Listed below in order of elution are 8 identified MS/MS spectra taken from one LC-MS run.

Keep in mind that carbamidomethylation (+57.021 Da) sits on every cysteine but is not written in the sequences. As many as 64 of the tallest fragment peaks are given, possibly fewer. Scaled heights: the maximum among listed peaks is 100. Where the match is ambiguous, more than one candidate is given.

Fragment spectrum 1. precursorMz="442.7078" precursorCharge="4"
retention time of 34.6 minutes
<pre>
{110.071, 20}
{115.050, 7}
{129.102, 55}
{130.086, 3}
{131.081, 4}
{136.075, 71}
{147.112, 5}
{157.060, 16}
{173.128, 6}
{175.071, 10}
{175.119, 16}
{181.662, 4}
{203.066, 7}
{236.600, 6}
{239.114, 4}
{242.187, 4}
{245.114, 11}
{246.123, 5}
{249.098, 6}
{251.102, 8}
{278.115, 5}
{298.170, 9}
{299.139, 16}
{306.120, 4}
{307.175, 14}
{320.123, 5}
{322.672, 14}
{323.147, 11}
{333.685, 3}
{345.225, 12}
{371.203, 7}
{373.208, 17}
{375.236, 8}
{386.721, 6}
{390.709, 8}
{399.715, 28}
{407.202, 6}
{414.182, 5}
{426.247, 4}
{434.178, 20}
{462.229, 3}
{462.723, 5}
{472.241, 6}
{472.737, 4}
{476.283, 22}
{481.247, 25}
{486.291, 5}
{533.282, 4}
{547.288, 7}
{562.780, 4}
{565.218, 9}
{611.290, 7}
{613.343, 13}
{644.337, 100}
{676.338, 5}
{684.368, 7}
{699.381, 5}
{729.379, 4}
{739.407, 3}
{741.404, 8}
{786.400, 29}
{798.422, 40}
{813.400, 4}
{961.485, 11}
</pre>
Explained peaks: imm. H 110.07; y_1-H2O 129.10; y_1-NH3 130.09; imm. Y 136.08; y_1 147.11; b_3-H2O 306.12; int GHQ 323.15; y_6²⁺ 407.20; b_7²⁺ 414.18; b_4-H2O 434.18; y_7-H2O²⁺ 462.23; y_7-NH3²⁺ 462.72; b_5-H2O 565.22; y_5 676.34; y_6 813.40
Rank 1: EGHQMMLQHYQHTK
Confidence: probable
Cleavages seen: 4 of 13
Residues the ladder does not order: E1-L7, Y10-T13
Apparently also in the isolation window: SDYYGGAHTTVR [z=3] - y_1 175.12; b_2 203.07; y_3 375.24; y_4 476.28; y_5 613.34; y_7 741.40; y_8 798.42; y_9 961.49

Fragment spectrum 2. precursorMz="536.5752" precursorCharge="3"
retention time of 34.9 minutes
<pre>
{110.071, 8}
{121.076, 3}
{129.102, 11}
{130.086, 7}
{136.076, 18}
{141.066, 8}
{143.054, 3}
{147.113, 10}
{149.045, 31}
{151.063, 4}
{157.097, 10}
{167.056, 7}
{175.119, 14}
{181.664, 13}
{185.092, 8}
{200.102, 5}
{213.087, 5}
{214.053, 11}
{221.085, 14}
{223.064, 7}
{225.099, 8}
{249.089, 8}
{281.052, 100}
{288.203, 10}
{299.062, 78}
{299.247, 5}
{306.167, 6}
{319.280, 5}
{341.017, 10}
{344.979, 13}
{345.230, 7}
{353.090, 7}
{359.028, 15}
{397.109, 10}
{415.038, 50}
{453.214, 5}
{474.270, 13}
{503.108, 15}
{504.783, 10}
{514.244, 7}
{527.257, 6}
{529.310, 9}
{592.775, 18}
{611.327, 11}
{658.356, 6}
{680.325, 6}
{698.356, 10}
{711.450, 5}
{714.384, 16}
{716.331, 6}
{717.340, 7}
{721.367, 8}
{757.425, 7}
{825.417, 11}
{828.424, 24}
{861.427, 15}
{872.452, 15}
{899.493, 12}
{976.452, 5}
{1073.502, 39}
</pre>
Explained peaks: imm. H 110.07; imm. Y 136.08; y_1 175.12; b_2-CH4SO 185.09; b_2 249.09; y_5²⁺ 306.17; y_3 345.23; int SHEV 453.21; y_4 474.27; y_10-NH3²⁺ 592.78; y_5 611.33; y_12²⁺ 680.33; y_6 698.36; y_7 861.43; y_8 976.45; y_9 1073.50
Rank 1: TM[Oxidation]GTQPDYSHEVAR
Confidence: secure
Cleavages seen: 9 of 13
Residues the ladder does not order: T1-M2, G3-Q5, V12-A13

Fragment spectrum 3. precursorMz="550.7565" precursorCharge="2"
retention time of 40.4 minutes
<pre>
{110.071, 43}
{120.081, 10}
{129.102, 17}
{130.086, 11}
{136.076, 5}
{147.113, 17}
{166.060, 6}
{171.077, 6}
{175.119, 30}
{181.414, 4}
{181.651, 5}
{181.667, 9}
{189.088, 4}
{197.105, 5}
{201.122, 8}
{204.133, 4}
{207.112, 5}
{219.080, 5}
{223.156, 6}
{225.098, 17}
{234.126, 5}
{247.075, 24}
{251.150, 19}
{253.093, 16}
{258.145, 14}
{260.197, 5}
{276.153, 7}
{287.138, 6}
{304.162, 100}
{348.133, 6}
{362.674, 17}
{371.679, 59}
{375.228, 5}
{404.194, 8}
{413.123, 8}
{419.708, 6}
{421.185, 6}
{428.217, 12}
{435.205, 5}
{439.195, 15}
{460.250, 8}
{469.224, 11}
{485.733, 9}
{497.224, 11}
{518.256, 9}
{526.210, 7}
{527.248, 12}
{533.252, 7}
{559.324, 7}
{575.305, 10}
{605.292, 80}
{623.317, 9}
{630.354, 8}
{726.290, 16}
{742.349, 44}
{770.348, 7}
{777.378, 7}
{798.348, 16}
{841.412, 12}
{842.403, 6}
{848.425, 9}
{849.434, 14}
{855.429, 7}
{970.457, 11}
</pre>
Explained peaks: imm. Y 136.08; b_2-H2O 171.08; y_1 175.12; b_2 189.09; y_4 460.25; y_5 623.32; y_6 770.35; y_8-CH4SO 848.43
Rank 1: STAAM[Oxidation]YGIDR
Confidence: probable
Cleavages seen: 5 of 9
Residues the ladder does not order: S1-T2, G7-D9
Apparently also in the isolation window: MDIHSVDER [z=2] - b_2 247.08; y_2 304.16; y_4 518.26; y_5 605.29; y_6 742.35; b_7 798.35; y_7 855.43; y_8 970.46

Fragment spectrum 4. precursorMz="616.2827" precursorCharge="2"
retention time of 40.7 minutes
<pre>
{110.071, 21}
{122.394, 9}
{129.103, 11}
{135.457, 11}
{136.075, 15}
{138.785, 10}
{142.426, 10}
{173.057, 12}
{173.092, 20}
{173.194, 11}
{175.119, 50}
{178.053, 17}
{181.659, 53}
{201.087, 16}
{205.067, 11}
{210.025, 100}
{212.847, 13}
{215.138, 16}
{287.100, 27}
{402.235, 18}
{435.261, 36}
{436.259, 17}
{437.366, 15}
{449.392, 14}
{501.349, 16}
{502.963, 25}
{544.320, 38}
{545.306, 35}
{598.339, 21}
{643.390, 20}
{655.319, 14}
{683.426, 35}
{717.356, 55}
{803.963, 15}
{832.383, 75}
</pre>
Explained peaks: b_2 173.06; y_1 175.12; b_4 287.10; y_5 545.31; y_7 717.36; y_8 832.38
Rank 1: DGGGLDGDAAVER
Confidence: secure
Cleavages seen: 6 of 12
Residues the ladder does not order: D1-G2, G7-D8, A9-E12

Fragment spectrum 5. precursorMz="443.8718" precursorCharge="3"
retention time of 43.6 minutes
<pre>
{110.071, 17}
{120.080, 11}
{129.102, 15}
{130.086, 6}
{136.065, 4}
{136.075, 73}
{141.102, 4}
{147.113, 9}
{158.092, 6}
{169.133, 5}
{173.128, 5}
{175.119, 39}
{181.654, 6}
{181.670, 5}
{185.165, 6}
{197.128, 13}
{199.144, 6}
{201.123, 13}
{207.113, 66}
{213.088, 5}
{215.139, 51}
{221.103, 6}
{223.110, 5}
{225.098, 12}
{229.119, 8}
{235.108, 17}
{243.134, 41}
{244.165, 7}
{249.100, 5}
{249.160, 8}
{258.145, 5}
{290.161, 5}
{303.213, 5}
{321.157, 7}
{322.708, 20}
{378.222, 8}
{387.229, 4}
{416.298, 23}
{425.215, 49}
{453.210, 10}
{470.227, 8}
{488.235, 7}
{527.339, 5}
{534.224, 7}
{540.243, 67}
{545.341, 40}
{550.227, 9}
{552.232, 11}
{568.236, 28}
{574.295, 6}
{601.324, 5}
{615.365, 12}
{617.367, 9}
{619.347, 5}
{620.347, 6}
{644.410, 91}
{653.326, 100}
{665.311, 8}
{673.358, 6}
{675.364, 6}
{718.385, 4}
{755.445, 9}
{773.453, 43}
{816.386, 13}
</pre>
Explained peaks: imm. H 110.07; y_1-H2O 129.10; y_1-NH3 130.09; y_1 147.11; b_2 225.10; y_2-H2O 258.15; b_4 453.21; y_4-CH4SO 488.24; y_4-H2O 534.22; b_5-H2O 550.23; y_4 552.23; b_5 568.24; y_5 665.31
Rank 1: HSIDDPIEM[Oxidation]EK
Confidence: probable
Cleavages seen: 6 of 10
Residues the ladder does not order: H1-S2, I3-D4, E8-E10
Apparently also in the isolation window: AYIDSYR [z=2] - y_1 175.12; b_2 235.11; y_3 425.22; y_4 540.24; y_5 653.33; y_6 816.39

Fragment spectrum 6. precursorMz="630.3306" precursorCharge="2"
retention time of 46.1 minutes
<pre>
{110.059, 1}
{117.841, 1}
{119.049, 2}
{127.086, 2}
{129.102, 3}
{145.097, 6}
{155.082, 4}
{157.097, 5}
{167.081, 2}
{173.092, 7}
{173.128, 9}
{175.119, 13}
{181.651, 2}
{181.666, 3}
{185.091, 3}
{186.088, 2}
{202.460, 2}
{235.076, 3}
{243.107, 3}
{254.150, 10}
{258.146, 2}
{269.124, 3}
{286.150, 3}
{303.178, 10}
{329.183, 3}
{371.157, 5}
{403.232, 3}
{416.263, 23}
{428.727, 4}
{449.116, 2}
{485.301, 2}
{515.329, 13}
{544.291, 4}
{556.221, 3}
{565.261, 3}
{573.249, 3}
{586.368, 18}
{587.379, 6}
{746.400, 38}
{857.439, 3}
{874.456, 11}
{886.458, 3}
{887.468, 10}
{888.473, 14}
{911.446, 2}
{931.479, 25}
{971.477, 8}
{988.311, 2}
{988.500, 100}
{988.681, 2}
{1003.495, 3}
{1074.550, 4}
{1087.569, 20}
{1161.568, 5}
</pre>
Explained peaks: int VG-CO 129.10; a_2 145.10; b_2-H2O 155.08; int VG 157.10; b_2 173.09; y_1 175.12; int GQ 186.09; int GGQ 243.11; b_3-H2O 254.15; int TVG 258.15; y_2-NH3 286.15; y_2 303.18; b_4 329.18; y_3 416.26; y_4 515.33; y_10²⁺ 544.29; y_5 586.37; y_6 746.40; y_7-NH3 857.44; y_7 874.46; y_8 931.48; y_9-NH3 971.48; y_9 988.50; y_10 1087.57
Rank 1: ATVGGQCAVLQR
Confidence: secure
Cleavages seen: 10 of 11
Residues the ladder does not order: A1-T2

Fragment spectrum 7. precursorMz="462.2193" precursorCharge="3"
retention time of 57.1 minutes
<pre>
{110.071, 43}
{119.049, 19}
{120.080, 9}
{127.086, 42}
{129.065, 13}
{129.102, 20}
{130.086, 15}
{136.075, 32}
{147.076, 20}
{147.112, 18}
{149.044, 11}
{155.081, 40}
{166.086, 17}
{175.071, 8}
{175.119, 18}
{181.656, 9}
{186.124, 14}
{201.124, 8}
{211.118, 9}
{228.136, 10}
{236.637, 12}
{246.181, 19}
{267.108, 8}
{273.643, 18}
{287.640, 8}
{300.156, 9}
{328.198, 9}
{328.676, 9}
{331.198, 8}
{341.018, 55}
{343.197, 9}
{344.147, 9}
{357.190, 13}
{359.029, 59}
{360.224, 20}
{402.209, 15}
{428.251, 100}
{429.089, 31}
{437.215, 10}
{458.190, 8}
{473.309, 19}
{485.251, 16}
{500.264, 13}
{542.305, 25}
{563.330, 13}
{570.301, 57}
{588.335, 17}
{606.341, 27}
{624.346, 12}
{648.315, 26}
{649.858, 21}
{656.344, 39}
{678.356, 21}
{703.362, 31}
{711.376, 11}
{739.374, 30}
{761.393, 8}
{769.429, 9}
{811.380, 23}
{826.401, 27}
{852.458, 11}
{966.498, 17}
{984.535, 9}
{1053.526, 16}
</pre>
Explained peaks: imm. H 110.07; imm. F 120.08; imm. Y 136.08; y_1 175.12; b_2 267.11; b_5²⁺ 287.64; b_4 437.22; y_3 485.25; y_4 648.32; y_5 811.38
Rank 1: HEIGHYYFYR
Confidence: probable
Cleavages seen: 6 of 9
Residues the ladder does not order: H1-E2, I3-G4, F8-Y9
Apparently also in the isolation window: SSARPALDDINVK [z=3] - y_1 147.11; b_2 175.07; y_2 246.18; y_3 360.22; b_4 402.21; y_4 473.31; b_6 570.30; y_5 588.34; y_6 703.36; y_9 984.54

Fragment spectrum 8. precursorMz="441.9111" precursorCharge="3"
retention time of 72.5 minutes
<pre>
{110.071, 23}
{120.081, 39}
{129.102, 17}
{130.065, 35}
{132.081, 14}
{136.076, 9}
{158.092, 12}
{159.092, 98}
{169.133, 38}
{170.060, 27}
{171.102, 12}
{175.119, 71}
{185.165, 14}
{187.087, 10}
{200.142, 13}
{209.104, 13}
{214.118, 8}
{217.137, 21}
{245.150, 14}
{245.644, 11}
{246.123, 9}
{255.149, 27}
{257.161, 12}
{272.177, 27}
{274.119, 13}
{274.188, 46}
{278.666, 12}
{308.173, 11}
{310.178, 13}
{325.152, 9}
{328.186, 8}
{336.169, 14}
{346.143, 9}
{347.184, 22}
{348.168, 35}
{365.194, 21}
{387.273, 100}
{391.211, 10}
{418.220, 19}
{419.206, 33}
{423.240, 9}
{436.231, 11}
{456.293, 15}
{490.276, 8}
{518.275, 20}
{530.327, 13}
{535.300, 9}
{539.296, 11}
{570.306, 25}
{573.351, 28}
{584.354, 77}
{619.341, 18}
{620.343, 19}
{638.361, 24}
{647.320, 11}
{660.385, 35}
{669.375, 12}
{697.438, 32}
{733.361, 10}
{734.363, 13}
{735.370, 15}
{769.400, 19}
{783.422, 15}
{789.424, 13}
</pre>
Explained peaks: imm. H 110.07; y_1-NH3 158.09; imm. W 159.09; y_1 175.12; a_2 200.14; int HA 209.10; int SW-CO 246.12; y_2-NH3 257.16; int SW 274.12; y_2 274.19; y_4-NH3²⁺ 278.67; int VHA 308.17; b_3-H2O 347.18; b_3-NH3 348.17; b_3 365.19; y_3 387.27; b_4-H2O 418.22; b_4-NH3 419.21; b_4 436.23; b_5-NH3 518.28; b_5 535.30; y_4 573.35; b_6-NH3 647.32; y_5 660.39; b_7-H2O 733.36; y_6 789.42
Rank 1: QVHAVESWLVR
Confidence: secure
Cleavages seen: 8 of 10
Residues the ladder does not order: Q1-H3

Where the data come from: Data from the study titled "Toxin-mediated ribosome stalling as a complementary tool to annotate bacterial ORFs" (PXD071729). The sample was prepared from Mycobacterium tuberculosis H37Rv. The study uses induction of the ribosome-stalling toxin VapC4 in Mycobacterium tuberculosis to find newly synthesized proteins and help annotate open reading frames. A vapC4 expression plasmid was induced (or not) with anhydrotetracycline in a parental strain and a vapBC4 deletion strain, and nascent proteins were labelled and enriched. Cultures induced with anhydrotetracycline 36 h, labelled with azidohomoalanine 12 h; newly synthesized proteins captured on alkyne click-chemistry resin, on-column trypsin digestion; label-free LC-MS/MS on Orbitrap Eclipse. Protein cleavage by trypsin. Measurements were performed with Orbitrap Eclipse as the instrument.